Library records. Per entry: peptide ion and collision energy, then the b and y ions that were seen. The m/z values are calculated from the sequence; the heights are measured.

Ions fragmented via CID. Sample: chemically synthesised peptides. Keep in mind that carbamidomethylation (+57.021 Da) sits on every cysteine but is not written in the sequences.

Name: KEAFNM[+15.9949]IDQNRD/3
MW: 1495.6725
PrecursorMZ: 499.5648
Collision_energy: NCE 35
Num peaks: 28
238.629 10 b4 2+
258.145 30 b2
266.627 30 y4 2+
290.146 40 y2
295.650 10 b5 2+
324.141 140 y5 2+
329.182 70 b3
369.168 529 b6 2+
380.683 130 y6 2+
404.189 240 y3
425.710 390 b7 2+
454.201 160 y7 2+
476.250 110 b4
483.223 609 b8 2+
511.222 70 y8 2+
532.247 380 y4
547.253 100 b9 2+
584.756 60 y9 2+
590.293 110 b5
604.274 60 b10 2+
620.275 160 y10 2+
647.274 999 y5
682.325 200 b11 2+
684.796 60 y11 2+
737.329 370 b6
760.358 190 y6
850.413 90 b7
965.440 10 b8

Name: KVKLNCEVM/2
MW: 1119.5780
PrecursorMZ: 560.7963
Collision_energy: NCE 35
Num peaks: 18
228.171 110 b2
249.127 140 y2
356.266 130 b3
372.215 40 b6 2+
378.169 10 y3
436.737 190 b7 2+
469.350 240 b4
486.271 999 b8 2+
496.749 50 y8 2+
538.200 140 y4
583.393 70 b5
652.243 50 y5
743.423 60 b6
765.327 50 y6
872.466 280 b7
893.422 160 y7
971.534 170 b8
992.490 110 y8

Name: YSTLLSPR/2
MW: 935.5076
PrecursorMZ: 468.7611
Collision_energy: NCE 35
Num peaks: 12
175.119 29 y1
251.103 264 b2
272.172 176 y2
343.713 147 y6 2+
352.150 59 b3
359.204 999 y3
472.288 118 y4
578.318 411 b5
585.372 294 y5
665.350 59 b6
686.420 705 y6
773.452 59 y7

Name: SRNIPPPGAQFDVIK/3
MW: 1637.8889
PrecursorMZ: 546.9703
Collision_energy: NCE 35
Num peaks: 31
260.197 20 y2
284.664 330 b5 2+
333.190 749 b6 2+
359.265 20 y3
375.213 40 y6 2+
381.716 250 b7 2+
410.227 120 b8 2+
439.243 10 y8 2+
445.746 370 b9 2+
471.267 549 b4
474.292 40 y4
487.769 70 y9 2+
509.775 240 b10 2+
536.295 220 y10 2+
568.320 130 b5
583.309 70 b11 2+
584.822 999 y11 2+
621.361 130 y5
640.823 20 b12 2+
641.364 20 y12 2+
665.373 30 b6
690.357 110 b13 2+
698.385 10 y13 2+
746.899 230 b14 2+
749.419 170 y6
819.447 40 b8
820.456 50 y7
877.478 150 y8
890.484 30 b9
974.531 440 y9
1071.583 100 y10

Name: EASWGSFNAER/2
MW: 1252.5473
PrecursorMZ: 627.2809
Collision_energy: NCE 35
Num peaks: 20
201.087 20 b2
288.119 40 b3
304.162 110 y2
375.199 100 y3
474.198 110 b4
483.725 140 y8 2+
489.242 230 y4
527.241 240 y9 2+
531.220 30 b5
562.760 30 y10 2+
618.252 519 b6
636.310 240 y5
723.342 280 y6
765.320 10 b7
780.363 999 y7
879.363 20 b8
950.400 10 b9
966.443 160 y8
1053.475 110 y9
1079.443 20 b10

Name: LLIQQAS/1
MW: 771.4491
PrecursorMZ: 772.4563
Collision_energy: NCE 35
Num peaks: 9
227.175 10 b2
305.146 20 y3
340.259 30 b3
433.204 90 y4
468.318 130 b4
546.288 110 y5
596.377 400 b5
659.372 50 y6
667.414 999 b6

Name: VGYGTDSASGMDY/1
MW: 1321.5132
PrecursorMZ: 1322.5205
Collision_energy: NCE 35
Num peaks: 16
478.230 20 b5
572.202 50 y5
593.257 60 b6
643.239 20 y6
680.289 30 b7
730.271 100 y7
751.326 140 b8
838.358 80 b9
845.298 50 y8
895.379 60 b10
946.346 30 y9
1003.367 140 y10
1026.420 290 b11
1141.447 999 b12
1166.431 270 y11
1223.452 70 y12

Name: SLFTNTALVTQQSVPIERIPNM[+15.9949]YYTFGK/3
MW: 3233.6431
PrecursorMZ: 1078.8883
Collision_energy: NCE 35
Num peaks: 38
452.250 20 y4
615.314 20 y5
664.330 20 b6
703.350 60 y11 2+
735.367 20 b7
767.872 40 y12 2+
824.414 10 y13 2+
848.451 40 b8
872.940 999 y14 2+
922.474 170 y15 2+
925.412 20 y7
947.520 50 b9
965.990 150 y16 2+
993.536 30 b18 2+
1030.020 220 y17 2+
1039.455 30 y8
1048.567 30 b10
1050.078 50 b19 2+
1094.049 40 y18 2+
1136.508 130 y9
1144.573 809 y19 2+
1155.626 10 b21 2+
1176.626 20 b11
1194.107 470 y20 2+
1229.144 10 b22 2+
1249.592 20 y10
1250.649 490 y21 2+
1286.167 280 y22 2+
1304.684 60 b12
1310.676 10 b23 2+
1336.691 180 y23 2+
1391.717 30 b13
1392.207 30 b24 2+
1393.713 160 y24 2+
1444.237 190 y25 2+
1490.785 60 b14
1517.771 90 y26 2+
1587.838 10 b15

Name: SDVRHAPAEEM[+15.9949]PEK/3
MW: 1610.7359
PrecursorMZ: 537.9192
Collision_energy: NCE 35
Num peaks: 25
203.066 23 b2
276.155 11 y2
298.151 45 b5 2+
333.670 204 b6 2+
373.208 23 y3
382.196 45 b7 2+
417.714 68 b8 2+
425.187 57 y7 2+
458.236 68 b4
473.713 999 y8 2+
482.236 79 b9 2+
509.232 125 y9 2+
520.244 363 y4
546.757 45 b10 2+
595.295 91 b5
620.275 91 b11 2+
649.286 45 y5
655.812 23 y11 2+
666.332 375 b6
668.801 34 b12 2+
705.346 91 y12 2+
733.322 159 b13 2+
778.329 68 y6
849.366 102 y7
946.419 170 y8

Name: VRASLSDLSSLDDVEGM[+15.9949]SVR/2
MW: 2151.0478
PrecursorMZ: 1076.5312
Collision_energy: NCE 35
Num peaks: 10
565.276 100 y5
729.389 999 b7
793.387 300 y7
794.397 150 b15 2+
908.414 300 y8
1023.441 250 y9
1244.648 500 b12
1359.675 749 b13
1423.673 300 y13
1587.786 150 b15

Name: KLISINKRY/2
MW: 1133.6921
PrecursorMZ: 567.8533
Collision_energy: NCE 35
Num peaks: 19
242.186 80 b2
338.182 140 y2
347.206 30 y5 2+
355.270 160 b3
390.722 150 y6 2+
399.266 20 b7 2+
442.302 60 b4
447.264 589 y7 2+
466.277 90 y3
477.316 330 b8 2+
503.806 999 y8 2+
555.386 200 b5
580.320 280 y4
669.429 40 b6
693.404 240 y5
780.436 999 y6
797.524 60 b7
893.520 949 y7
1006.604 310 y8